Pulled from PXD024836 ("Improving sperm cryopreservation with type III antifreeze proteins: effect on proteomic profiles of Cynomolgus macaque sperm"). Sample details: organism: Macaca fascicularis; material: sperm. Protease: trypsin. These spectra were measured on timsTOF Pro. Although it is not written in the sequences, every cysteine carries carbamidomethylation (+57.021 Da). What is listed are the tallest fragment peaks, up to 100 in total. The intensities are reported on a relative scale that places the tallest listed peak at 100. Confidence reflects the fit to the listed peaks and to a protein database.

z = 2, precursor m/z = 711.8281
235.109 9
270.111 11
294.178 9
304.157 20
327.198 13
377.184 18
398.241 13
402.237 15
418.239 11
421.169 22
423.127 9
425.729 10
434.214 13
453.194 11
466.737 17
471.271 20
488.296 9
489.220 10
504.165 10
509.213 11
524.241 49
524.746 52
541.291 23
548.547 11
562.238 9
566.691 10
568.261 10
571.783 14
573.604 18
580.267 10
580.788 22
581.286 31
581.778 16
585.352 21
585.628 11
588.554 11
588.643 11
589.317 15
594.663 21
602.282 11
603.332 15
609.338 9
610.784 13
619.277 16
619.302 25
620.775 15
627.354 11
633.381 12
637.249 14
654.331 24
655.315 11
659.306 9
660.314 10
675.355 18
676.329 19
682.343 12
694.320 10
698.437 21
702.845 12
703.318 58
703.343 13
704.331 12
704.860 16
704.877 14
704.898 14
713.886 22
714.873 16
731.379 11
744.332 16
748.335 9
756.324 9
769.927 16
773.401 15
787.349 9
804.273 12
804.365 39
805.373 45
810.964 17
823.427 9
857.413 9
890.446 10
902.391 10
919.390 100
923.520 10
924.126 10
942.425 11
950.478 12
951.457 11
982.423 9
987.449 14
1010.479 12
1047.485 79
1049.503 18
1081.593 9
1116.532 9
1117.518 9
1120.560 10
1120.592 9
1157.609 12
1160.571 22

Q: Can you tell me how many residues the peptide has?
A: Its length is 11 residues.

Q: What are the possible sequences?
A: {"DFLKDEIEEER": "near certain"}

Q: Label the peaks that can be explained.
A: y2 at 304.157; y4 at 562.238; y6 at 804.365; y7 at 919.390; y8 at 1047.485; y8^2 at 524.241; y9 at 1160.571; y9^2 at 580.788; y10^2 at 654.331; b5 at 619.302; b6 at 748.335; y6-NH3 at 787.349; y9-H2O^2 at 571.783; b5-NH3 at 602.282; a2 at 235.109; parent-NH3^2 at 703.318; y8^2 iso1 at 524.746